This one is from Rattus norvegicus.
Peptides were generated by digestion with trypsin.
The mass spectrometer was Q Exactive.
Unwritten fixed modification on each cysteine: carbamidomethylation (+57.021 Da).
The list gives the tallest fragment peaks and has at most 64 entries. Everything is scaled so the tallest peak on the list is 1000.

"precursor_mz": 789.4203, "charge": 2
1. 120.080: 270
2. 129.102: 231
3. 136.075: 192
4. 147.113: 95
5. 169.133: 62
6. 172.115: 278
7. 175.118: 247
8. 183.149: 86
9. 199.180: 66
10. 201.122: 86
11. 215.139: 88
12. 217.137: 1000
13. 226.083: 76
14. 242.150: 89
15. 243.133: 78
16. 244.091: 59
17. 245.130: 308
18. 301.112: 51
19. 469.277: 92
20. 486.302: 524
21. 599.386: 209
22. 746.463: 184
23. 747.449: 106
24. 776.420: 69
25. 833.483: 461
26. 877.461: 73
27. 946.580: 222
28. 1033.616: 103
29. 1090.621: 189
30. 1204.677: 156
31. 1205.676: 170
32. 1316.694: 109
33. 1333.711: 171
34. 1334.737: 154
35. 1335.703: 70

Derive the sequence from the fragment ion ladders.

The precursor m/z of 789.4203 at charge 2+ translates to a neutral mass of 1576.826 Da.

Reading from the C-terminal end, the y series starts at water plus a proton (19.018):
y1 175.118: +156.100 = R
y(n) 486.302: +311.184 = a gap (residues unknown)
y(n) 599.386: +113.084 = L/I
y(n) 746.463: +147.077 = F
y(n) 833.483: +87.020 = S
y(n) 946.580: +113.097 = L/I
y(n) 1033.616: +87.036 = S
y(n) 1090.621: +57.005 = G
y(n) 1204.677: +114.056 = N
y(n) 1333.711: +129.034 = E
From the end of the y ladder to the whole peptide (MH+): 244.12 = possibly F + P, or L/I + M

So far the sequence reads (244.12 Da)ENGSLSFL(311.184 Da)R, with masses in place of the unread parts. Each L may be isoleucine.

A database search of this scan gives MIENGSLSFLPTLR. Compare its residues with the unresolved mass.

244.12 = MI (calculated 244.125)
311.184 = PTL (calculated 311.185)
The whole peptide comes to 1576.828 Da, against 1576.826 measured.

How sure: 99%
Fragment assignments: 120.080 is imm(F) | 175.118 is y1 | 201.122 is int(SL) | 215.139 is int(TL) | 217.137 is a2 | 226.083 is int(EN-H2O) | 243.133 is int(IE) | 244.091 is int(EN) | 245.130 is b2 | 301.112 is int(ENG) | 469.277 is y4-NH3 | 486.302 is y4 | 599.386 is y5 | 746.463 is y6 | 833.483 is y7 | 946.580 is y8 | 1033.616 is y9 | 1090.621 is y10 | 1204.677 is y11 | 1205.676 is y11 isotope | 1316.694 is y12-NH3 | 1333.711 is y12